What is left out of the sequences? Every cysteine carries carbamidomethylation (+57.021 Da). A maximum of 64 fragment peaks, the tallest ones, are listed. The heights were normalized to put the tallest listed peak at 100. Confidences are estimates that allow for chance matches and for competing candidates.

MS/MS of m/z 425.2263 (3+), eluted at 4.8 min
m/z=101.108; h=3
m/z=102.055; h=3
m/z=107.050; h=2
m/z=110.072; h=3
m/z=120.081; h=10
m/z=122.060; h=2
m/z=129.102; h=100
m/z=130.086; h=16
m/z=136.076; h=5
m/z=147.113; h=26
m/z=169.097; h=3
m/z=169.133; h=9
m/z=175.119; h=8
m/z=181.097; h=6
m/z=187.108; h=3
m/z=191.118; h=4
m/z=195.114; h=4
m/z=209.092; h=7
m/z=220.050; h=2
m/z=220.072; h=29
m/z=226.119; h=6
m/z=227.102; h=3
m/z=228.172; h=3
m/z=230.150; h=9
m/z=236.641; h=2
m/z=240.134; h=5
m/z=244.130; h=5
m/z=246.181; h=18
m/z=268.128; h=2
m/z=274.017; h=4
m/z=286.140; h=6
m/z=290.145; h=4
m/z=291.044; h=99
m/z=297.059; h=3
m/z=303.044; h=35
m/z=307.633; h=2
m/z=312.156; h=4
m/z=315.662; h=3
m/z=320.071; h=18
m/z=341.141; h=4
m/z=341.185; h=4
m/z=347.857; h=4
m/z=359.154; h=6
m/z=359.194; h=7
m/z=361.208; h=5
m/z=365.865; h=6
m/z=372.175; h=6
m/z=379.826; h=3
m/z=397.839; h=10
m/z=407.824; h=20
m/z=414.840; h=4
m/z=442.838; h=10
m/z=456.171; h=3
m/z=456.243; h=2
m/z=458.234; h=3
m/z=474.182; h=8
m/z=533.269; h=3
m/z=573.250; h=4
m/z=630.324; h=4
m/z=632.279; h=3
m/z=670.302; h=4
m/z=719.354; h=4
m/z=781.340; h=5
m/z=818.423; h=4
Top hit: TKEPVDDKDVK
Match probability: 0.99
Other candidates: none close
Modifications: none
Calculated mass: 1272.6561 Da
Precursor error: +0.7 ppm
Share of listed intensity explained: 34%
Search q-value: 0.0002
From protein: Fatty acid synthase subunit alpha (FAS2, P19097)
Location: 1080-1090
Organism: Saccharomyces cerevisiae
Neutral mass: 1272.657 Da
Order not shown by the fragments: T1-K2, D6-K8
Fragment matches:
m/z=101.108; h=3; ion=immonium K
m/z=102.055; h=3; ion=immonium E
m/z=107.050; h=2; ion=?
m/z=110.072; h=3; ion=?
m/z=120.081; h=10; ion=?
m/z=122.060; h=2; ion=?
m/z=129.102; h=100; ion=y1-H2O
m/z=130.086; h=16; ion=y1-NH3
m/z=136.076; h=5; ion=?
m/z=147.113; h=26; ion=y1
m/z=169.097; h=3; ion=?
m/z=169.133; h=9; ion=?
m/z=175.119; h=8; ion=?
m/z=181.097; h=6; ion=?
m/z=187.108; h=3; ion=?
m/z=191.118; h=4; ion=?
m/z=195.114; h=4; ion=?
m/z=209.092; h=7; ion=?
m/z=220.050; h=2; ion=?
m/z=220.072; h=29; ion=?
m/z=226.119; h=6; ion=?
m/z=227.102; h=3; ion=?
m/z=228.172; h=3; ion=y2-H2O
m/z=230.150; h=9; ion=b2
m/z=236.641; h=2; ion=y4-NH3^2
m/z=240.134; h=5; ion=?
m/z=244.130; h=5; ion=?
m/z=246.181; h=18; ion=y2
m/z=268.128; h=2; ion=?
m/z=274.017; h=4; ion=?
m/z=286.140; h=6; ion=?
m/z=290.145; h=4; ion=?
m/z=291.044; h=99; ion=?
m/z=297.059; h=3; ion=?
m/z=303.044; h=35; ion=?
m/z=307.633; h=2; ion=?
m/z=312.156; h=4; ion=?
m/z=315.662; h=3; ion=?
m/z=320.071; h=18; ion=?
m/z=341.141; h=4; ion=?
m/z=341.185; h=4; ion=b3-H2O
m/z=347.857; h=4; ion=?
m/z=359.154; h=6; ion=?
m/z=359.194; h=7; ion=b3
m/z=361.208; h=5; ion=y3
m/z=365.865; h=6; ion=?
m/z=372.175; h=6; ion=?
m/z=379.826; h=3; ion=?
m/z=397.839; h=10; ion=?
m/z=407.824; h=20; ion=?
m/z=414.840; h=4; ion=?
m/z=442.838; h=10; ion=?
m/z=456.171; h=3; ion=?
m/z=456.243; h=2; ion=b4
m/z=458.234; h=3; ion=y8^2
m/z=474.182; h=8; ion=?
m/z=533.269; h=3; ion=?
m/z=573.250; h=4; ion=?
m/z=630.324; h=4; ion=?
m/z=632.279; h=3; ion=?
m/z=670.302; h=4; ion=?
m/z=719.354; h=4; ion=y6
m/z=781.340; h=5; ion=?
m/z=818.423; h=4; ion=y7

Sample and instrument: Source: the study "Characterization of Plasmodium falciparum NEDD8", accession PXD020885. Sample: Saccharomyces cerevisiae. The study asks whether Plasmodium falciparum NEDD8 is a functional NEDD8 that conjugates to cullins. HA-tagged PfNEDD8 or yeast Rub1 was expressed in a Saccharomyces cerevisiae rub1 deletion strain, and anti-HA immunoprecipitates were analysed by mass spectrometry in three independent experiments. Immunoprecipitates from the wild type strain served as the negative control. Recorded for this sample: strain: BY4741; material: anti-HA immunoprecipitate of cell lysate; genotype: rub1 deletion expressing HA-tagged P. falciparum NEDD8; treatment: anti-HA immunoprecipitation; medium: YPD; extract: in-gel tryptic digest. Digestion protease: trypsin. Spectra were acquired by HCD fragmentation; the instrument was Q Exactive HF.